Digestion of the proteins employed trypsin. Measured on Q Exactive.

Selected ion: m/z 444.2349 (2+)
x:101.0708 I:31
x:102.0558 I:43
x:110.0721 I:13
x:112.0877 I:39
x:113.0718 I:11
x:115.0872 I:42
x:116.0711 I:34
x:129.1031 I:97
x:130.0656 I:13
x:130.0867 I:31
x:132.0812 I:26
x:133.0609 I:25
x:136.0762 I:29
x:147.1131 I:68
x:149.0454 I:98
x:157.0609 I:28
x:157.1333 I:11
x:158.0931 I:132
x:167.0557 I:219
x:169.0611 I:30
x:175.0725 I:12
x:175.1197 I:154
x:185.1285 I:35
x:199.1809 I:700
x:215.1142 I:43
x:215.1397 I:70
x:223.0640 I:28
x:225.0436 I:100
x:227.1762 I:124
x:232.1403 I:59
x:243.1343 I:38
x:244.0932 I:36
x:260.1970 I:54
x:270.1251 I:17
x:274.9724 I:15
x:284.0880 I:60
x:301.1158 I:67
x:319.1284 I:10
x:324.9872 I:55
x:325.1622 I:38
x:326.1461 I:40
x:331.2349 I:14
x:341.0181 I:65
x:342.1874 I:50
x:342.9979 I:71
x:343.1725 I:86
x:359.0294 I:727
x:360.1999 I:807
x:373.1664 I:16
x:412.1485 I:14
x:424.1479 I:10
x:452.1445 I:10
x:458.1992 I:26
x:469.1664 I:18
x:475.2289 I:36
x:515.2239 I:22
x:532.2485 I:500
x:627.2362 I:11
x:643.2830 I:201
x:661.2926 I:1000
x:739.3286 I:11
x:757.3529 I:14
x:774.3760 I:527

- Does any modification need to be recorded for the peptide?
  Nope.

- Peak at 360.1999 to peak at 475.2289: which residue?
  For a gap of 115.0290, the match is aspartate (D), with residue mass 115.0269.

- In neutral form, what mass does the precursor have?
  The neutral mass is 886.455 Da, from (m/z − 1.00728) × 2.

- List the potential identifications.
  ILEGDQGR
Est. probability: 99%

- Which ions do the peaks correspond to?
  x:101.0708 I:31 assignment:Q immonium
x:102.0558 I:43 assignment:E immonium
x:110.0721 I:13 assignment:?
x:112.0877 I:39 assignment:R-NH3 immonium
x:113.0718 I:11 assignment:?
x:115.0872 I:42 assignment:?
x:116.0711 I:34 assignment:?
x:129.1031 I:97 assignment:?
x:130.0656 I:13 assignment:?
x:130.0867 I:31 assignment:?
x:132.0812 I:26 assignment:?
x:133.0609 I:25 assignment:?
x:136.0762 I:29 assignment:?
x:147.1131 I:68 assignment:?
x:149.0454 I:98 assignment:?
x:157.0609 I:28 assignment:?
x:157.1333 I:11 assignment:?
x:158.0931 I:132 assignment:y1-NH3
x:167.0557 I:219 assignment:?
x:169.0611 I:30 assignment:?
x:175.0725 I:12 assignment:?
x:175.1197 I:154 assignment:y1
x:185.1285 I:35 assignment:?
x:199.1809 I:700 assignment:a2
x:215.1142 I:43 assignment:y2-NH3
x:215.1397 I:70 assignment:int(LE-CO)
x:223.0640 I:28 assignment:?
x:225.0436 I:100 assignment:?
x:227.1762 I:124 assignment:b2
x:232.1403 I:59 assignment:y2
x:243.1343 I:38 assignment:int(LE)
x:244.0932 I:36 assignment:int(DQ)
x:260.1970 I:54 assignment:?
x:270.1251 I:17 assignment:?
x:274.9724 I:15 assignment:?
x:284.0880 I:60 assignment:?
x:301.1158 I:67 assignment:int(GDQ)
x:319.1284 I:10 assignment:?
x:324.9872 I:55 assignment:?
x:325.1622 I:38 assignment:?
x:326.1461 I:40 assignment:?
x:331.2349 I:14 assignment:?
x:341.0181 I:65 assignment:?
x:342.1874 I:50 assignment:y3-H2O
x:342.9979 I:71 assignment:?
x:343.1725 I:86 assignment:y3-NH3
x:359.0294 I:727 assignment:?
x:360.1999 I:807 assignment:y3
x:373.1664 I:16 assignment:?
x:412.1485 I:14 assignment:?
x:424.1479 I:10 assignment:?
x:452.1445 I:10 assignment:?
x:458.1992 I:26 assignment:y4-NH3
x:469.1664 I:18 assignment:?
x:475.2289 I:36 assignment:y4
x:515.2239 I:22 assignment:y5-NH3
x:532.2485 I:500 assignment:y5
x:627.2362 I:11 assignment:?
x:643.2830 I:201 assignment:y6-H2O
x:661.2926 I:1000 assignment:y6
x:739.3286 I:11 assignment:?
x:757.3529 I:14 assignment:y7-NH3
x:774.3760 I:527 assignment:y7

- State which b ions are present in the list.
  b2.

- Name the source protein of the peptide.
  Deoxyribose-phosphate aldolase (deoC, A0AAE6IUU8, Treponema phagedenis), residues 212 to 219.